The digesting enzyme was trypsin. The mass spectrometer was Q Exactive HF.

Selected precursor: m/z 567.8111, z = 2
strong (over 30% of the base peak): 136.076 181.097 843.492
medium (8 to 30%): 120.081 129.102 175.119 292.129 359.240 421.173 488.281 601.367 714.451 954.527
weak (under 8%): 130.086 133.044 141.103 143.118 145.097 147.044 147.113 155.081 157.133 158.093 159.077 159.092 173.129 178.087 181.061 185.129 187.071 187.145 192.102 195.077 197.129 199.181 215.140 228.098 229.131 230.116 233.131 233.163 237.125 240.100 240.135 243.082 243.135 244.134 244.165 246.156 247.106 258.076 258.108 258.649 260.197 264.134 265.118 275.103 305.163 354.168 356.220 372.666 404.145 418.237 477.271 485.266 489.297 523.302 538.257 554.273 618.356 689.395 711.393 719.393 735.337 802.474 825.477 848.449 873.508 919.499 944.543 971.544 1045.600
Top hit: YQELLELAR, very strong, 99%
Modifications: none | Precursor error: -0.4 ppm | Explained intensity: 64% | Bonds covered: 8 of 8 | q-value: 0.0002 | Measured neutral mass: 1133.608 Da | Order not shown by the fragments: none
Annotation: 136.076: imm(Y) | 157.133: int. LA-28 | 158.093: y1-17 | 175.119: y1 | 185.129: int. LA | 215.140: int. EL-28 | 229.131: y2-17 | 240.100: int. QE-18 | 243.135: int. EL | 246.156: y2 | 258.108: int. QE | 264.134: a2 | 275.103: b2-17 | 292.129: b2 | 356.220: int. ELL | 359.240: y3 | 404.145: b3-17 | 421.173: b3 | 477.271: y8-18(2+) | 488.281: y4 | 601.367: y5 | 714.451: y6 | 825.477: y7-18 | 843.492: y7 | 954.527: y8-17 | 971.544: y8